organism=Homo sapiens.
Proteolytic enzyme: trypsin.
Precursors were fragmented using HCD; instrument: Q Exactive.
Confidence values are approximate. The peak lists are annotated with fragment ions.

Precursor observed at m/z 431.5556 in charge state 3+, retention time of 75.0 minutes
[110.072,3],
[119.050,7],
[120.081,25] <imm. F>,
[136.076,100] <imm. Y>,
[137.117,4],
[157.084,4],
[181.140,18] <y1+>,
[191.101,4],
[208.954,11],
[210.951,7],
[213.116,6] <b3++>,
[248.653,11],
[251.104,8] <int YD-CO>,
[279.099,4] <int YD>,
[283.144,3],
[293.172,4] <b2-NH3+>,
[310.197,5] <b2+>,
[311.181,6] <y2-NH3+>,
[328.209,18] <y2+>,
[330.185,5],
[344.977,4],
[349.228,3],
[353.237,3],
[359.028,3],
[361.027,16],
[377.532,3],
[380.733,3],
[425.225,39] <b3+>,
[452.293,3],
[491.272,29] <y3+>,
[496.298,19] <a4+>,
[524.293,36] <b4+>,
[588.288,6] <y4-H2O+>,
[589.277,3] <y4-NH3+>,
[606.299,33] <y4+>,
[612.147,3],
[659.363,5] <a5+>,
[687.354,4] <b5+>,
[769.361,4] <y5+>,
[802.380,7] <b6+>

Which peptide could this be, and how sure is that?
#1 FR[Label:13C(6)]DVYDYFR[Label:13C(6)] [very high]